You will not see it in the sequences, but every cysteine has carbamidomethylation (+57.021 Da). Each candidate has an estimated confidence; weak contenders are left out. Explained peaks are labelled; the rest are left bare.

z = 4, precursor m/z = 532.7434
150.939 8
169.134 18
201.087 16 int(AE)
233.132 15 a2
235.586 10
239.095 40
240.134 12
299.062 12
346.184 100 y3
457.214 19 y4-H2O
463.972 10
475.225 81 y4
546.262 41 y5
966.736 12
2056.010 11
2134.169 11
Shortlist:
* M[Oxidation]LAEAEKYKEEDEAEGNR (0.60)

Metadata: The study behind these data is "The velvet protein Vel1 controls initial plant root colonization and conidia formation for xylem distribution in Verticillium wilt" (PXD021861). The sample originates from Verticillium dahliae JR2. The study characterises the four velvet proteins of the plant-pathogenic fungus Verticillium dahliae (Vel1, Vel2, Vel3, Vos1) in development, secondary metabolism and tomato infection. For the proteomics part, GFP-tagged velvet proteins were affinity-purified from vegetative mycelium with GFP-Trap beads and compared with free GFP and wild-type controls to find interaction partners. The sample: strain: JR2; material: mycelium; medium: potato dextrose medium; time: 72 h growth; extract: GFP-Trap affinity pull-down. Digest: trypsin. What were the spectra measured on? Q Exactive HF. Fragment peaks have been charge-reduced to 1+ wherever their charge could be determined.